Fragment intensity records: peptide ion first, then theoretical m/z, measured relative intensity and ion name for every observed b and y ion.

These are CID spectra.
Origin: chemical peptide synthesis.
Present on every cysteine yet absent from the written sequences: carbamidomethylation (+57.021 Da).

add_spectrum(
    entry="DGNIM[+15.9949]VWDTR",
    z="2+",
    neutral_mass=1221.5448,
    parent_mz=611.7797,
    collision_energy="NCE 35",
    peaks={173.056: (1, "b2"), 175.119: (1, "y1"), 276.167: (44, "y2"), 287.099: (22, "b3"), 391.194: (40, "y3"), 400.183: (14, "b4"), 412.192: (1, "y6(2+)"), 468.734: (7, "y7(2+)"), 547.218: (22, "b5"), 554.266: (5, "y9(2+)"), 577.273: (78, "y4"), 646.286: (29, "b6"), 676.341: (54, "y5"), 823.377: (100, "y6"), 832.366: (23, "b7"), 936.461: (23, "y7"), 947.393: (27, "b8"), 1048.440: (4, "b9"), 1050.504: (1, "y8"), 1107.525: (1, "y9")}
)

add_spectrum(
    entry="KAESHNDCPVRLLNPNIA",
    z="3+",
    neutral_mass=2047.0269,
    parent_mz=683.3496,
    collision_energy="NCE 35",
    peaks={203.139: (1, "y2"), 317.182: (1, "y3"), 329.182: (1, "b3"), 334.162: (1, "b6(2+)"), 391.675: (2, "b7(2+)"), 414.235: (15, "y4"), 416.214: (1, "b4"), 471.690: (2, "b8(2+)"), 520.217: (1, "b9(2+)"), 528.278: (7, "y5"), 553.273: (2, "b5"), 633.853: (1, "y11(2+)"), 641.362: (2, "y6"), 667.316: (2, "b6"), 691.366: (1, "y12(2+)"), 704.344: (1, "b12(2+)"), 748.388: (1, "y13(2+)"), 754.446: (1, "y7"), 760.886: (35, "b13(2+)"), 782.343: (3, "b7"), 816.917: (1, "y14(2+)"), 817.907: (100, "b14(2+)"), 860.433: (2, "y15(2+)"), 866.433: (1, "b15(2+)"), 910.547: (1, "y8"), 924.955: (66, "y16(2+)"), 942.373: (1, "b8"), 979.997: (1, "b17(2+)"), 1009.615: (1, "y9"), 1039.426: (1, "b9"), 1106.668: (1, "y10"), 1138.495: (1, "b10")}
)

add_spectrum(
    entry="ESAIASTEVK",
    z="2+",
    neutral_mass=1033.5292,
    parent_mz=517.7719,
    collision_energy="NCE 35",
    peaks={147.113: (1, "y1"), 217.082: (1, "b2"), 246.181: (3, "y2"), 282.155: (1, "y5(2+)"), 288.119: (6, "b3"), 317.674: (1, "y6(2+)"), 374.216: (4, "y7(2+)"), 375.224: (2, "y3"), 401.203: (11, "b4"), 409.735: (2, "y8(2+)"), 453.251: (1, "y9(2+)"), 472.240: (4, "b5"), 476.271: (9, "y4"), 559.272: (1, "b6"), 563.304: (66, "y5"), 634.341: (100, "y6"), 660.320: (1, "b7"), 747.425: (28, "y7"), 789.362: (2, "b8"), 818.462: (5, "y8"), 888.431: (2, "b9"), 905.494: (1, "y9")}
)

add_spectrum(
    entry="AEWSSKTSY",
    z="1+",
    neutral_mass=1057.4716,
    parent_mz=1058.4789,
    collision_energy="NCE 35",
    peaks={370.161: (1, "y3"), 387.166: (9, "b3"), 474.198: (15, "b4"), 498.256: (19, "y4"), 561.230: (16, "b5"), 585.288: (18, "y5"), 672.320: (15, "y6"), 689.325: (27, "b6"), 790.373: (100, "b7"), 858.399: (53, "y7"), 877.405: (50, "b8"), 987.442: (2, "y8")}
)

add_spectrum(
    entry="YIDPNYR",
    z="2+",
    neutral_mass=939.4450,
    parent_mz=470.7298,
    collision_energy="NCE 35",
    peaks={175.119: (1, "y1"), 277.155: (30, "b2"), 332.656: (2, "y5(2+)"), 338.182: (1, "y2"), 389.198: (1, "y6(2+)"), 392.182: (16, "b3"), 452.225: (1, "y3"), 489.234: (1, "b4"), 549.278: (25, "y4"), 603.277: (1, "b5"), 664.305: (100, "y5"), 766.341: (1, "b6"), 777.389: (2, "y6")}
)

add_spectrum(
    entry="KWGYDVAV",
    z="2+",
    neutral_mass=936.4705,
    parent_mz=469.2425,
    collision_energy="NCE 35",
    peaks={189.123: (18, "y2"), 268.137: (1, "b4(2+)"), 288.192: (2, "y3"), 315.182: (2, "b2"), 325.650: (1, "b5(2+)"), 372.203: (1, "b3"), 375.184: (4, "b6(2+)"), 403.219: (3, "y4"), 410.703: (53, "b7(2+)"), 535.266: (6, "b4"), 566.282: (1, "y5"), 623.304: (2, "y6"), 650.293: (4, "b5"), 749.362: (55, "b6"), 809.383: (1, "y7"), 820.399: (100, "b7")}
)

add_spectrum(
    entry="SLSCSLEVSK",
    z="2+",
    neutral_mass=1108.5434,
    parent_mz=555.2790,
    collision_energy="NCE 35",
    peaks={201.123: (23, "b2"), 234.145: (11, "y2"), 288.155: (12, "b3"), 288.174: (12, "y5(2+)"), 333.213: (10, "y3"), 448.186: (7, "b4"), 455.221: (49, "y8(2+)"), 462.256: (14, "y4"), 511.763: (11, "y9(2+)"), 535.218: (7, "b5"), 575.340: (11, "y5"), 648.302: (3, "b6"), 662.372: (27, "y6"), 777.345: (6, "b7"), 822.403: (31, "y7"), 876.413: (14, "b8"), 909.435: (100, "y8"), 963.445: (13, "b9"), 1022.519: (1, "y9")}
)

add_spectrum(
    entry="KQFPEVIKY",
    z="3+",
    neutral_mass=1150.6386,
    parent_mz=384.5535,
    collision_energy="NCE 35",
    peaks={129.084: (1, "b2(2+)"), 155.592: (1, "y2(2+)"), 182.081: (4, "y1"), 202.618: (1, "b3(2+)"), 257.161: (1, "b2"), 310.176: (3, "y2"), 326.189: (2, "y5(2+)"), 374.716: (2, "y6(2+)"), 404.229: (100, "b3"), 421.742: (1, "b7(2+)"), 423.260: (22, "y3"), 448.250: (2, "y7(2+)"), 485.790: (1, "b8(2+)"), 501.282: (1, "b4"), 512.279: (1, "y8(2+)"), 522.329: (17, "y4"), 630.325: (12, "b5"), 651.371: (1, "y5"), 729.393: (1, "b6"), 748.424: (1, "y6"), 842.477: (1, "b7")}
)

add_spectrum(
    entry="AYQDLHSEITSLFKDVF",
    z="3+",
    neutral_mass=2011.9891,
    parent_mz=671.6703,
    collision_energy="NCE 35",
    peaks={235.108: (1, "b2"), 254.642: (1, "y4(2+)"), 265.155: (1, "y2"), 328.176: (1, "y5(2+)"), 363.166: (1, "b3"), 364.672: (1, "b6(2+)"), 380.182: (1, "y3"), 384.718: (1, "y6(2+)"), 408.188: (1, "b7(2+)"), 428.234: (2, "y7(2+)"), 472.709: (2, "b8(2+)"), 478.193: (1, "b4"), 478.758: (5, "y8(2+)"), 508.277: (9, "y4"), 529.251: (7, "b9(2+)"), 535.300: (3, "y9(2+)"), 591.277: (2, "b5"), 599.821: (1, "y10(2+)"), 643.337: (3, "y11(2+)"), 655.345: (55, "y5"), 711.867: (1, "y12(2+)"), 728.336: (1, "b6"), 753.367: (5, "b13(2+)"), 768.409: (16, "y13(2+)"), 768.429: (16, "y6"), 815.368: (1, "b7"), 817.415: (4, "b14(2+)"), 825.922: (2, "y14(2+)"), 855.461: (16, "y7"), 874.928: (41, "b15(2+)"), 889.952: (12, "y15(2+)"), 924.462: (100, "b16(2+)"), 944.411: (8, "b8"), 956.509: (9, "y8"), 971.483: (1, "y16(2+)"), 1057.495: (10, "b9"), 1069.593: (1, "y9"), 1158.543: (3, "b10"), 1198.635: (1, "y10"), 1245.575: (2, "b11"), 1285.667: (1, "y11"), 1358.659: (1, "b12"), 1505.727: (1, "b13"), 1633.822: (1, "b14")}
)

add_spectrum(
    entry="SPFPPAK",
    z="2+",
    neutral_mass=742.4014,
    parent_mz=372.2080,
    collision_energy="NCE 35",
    peaks={147.113: (5, "y1"), 185.092: (36, "b2"), 206.631: (1, "y4(2+)"), 218.150: (2, "y2"), 280.166: (80, "y5(2+)"), 315.203: (19, "y3"), 328.692: (98, "y6(2+)"), 332.160: (39, "b3"), 412.255: (89, "y4"), 429.213: (4, "b4"), 526.266: (1, "b5"), 559.324: (100, "y5"), 597.303: (14, "b6"), 656.377: (3, "y6")}
)

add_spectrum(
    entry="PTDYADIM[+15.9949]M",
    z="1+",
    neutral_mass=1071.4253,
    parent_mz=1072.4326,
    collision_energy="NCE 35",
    peaks={297.094: (1, "y2"), 314.135: (7, "b3"), 410.178: (4, "y3"), 477.198: (10, "b4"), 525.205: (2, "y4"), 548.235: (31, "b5"), 596.242: (7, "y5"), 663.262: (100, "b6"), 759.305: (9, "y6"), 776.346: (83, "b7"), 874.332: (3, "y7"), 923.382: (42, "b8"), 975.380: (1, "y8")}
)

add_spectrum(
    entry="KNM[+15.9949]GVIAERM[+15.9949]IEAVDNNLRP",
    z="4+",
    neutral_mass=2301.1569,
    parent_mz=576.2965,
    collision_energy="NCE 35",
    peaks={193.132: (1, "y3(2+)"), 224.105: (1, "b4(2+)"), 243.145: (1, "b2"), 250.153: (1, "y4(2+)"), 272.172: (4, "y2"), 307.174: (1, "y5(2+)"), 330.181: (1, "b6(2+)"), 339.183: (1, "b9(3+)"), 364.688: (2, "y6(2+)"), 365.699: (2, "b7(2+)"), 385.256: (6, "y3"), 388.195: (1, "b10(3+)"), 390.181: (1, "b3"), 414.222: (2, "y7(2+)"), 425.890: (1, "b11(3+)"), 430.221: (1, "b8(2+)"), 447.202: (1, "b4"), 449.741: (3, "y8(2+)"), 468.904: (7, "b12(3+)"), 492.583: (13, "b13(3+)"), 499.299: (4, "y4"), 508.271: (2, "b9(2+)"), 514.262: (3, "y9(2+)"), 525.606: (10, "b14(3+)"), 546.270: (11, "b5"), 563.948: (8, "b15(3+)"), 570.804: (1, "y10(2+)"), 581.789: (1, "b10(2+)"), 586.305: (1, "y15(3+)"), 601.962: (2, "b16(3+)"), 613.342: (6, "y5"), 619.328: (1, "y16(3+)"), 638.331: (7, "b11(2+)"), 638.335: (7, "y17(3+)"), 639.977: (4, "b17(3+)"), 644.322: (2, "y11(2+)"), 659.354: (3, "b6"), 677.671: (14, "b18(3+)"), 687.347: (2, "y18(3+)"), 702.852: (14, "b12(2+)"), 722.372: (2, "y12(2+)"), 728.369: (10, "y6"), 729.705: (100, "b19(3+)"), 730.392: (41, "b7"), 738.371: (36, "b13(2+)"), 786.894: (1, "y13(2+)"), 787.905: (11, "b14(2+)"), 822.412: (1, "y14(2+)"), 827.437: (2, "y7"), 845.419: (4, "b15(2+)"), 859.434: (1, "b8"), 878.954: (1, "y15(2+)"), 898.474: (1, "y8"), 902.440: (1, "b16(2+)"), 928.488: (1, "y16(2+)"), 959.461: (3, "b17(2+)"), 1015.535: (1, "b9"), 1027.517: (1, "y9"), 1030.517: (1, "y18(2+)"), 1140.601: (1, "y10"), 1162.571: (1, "b10")}
)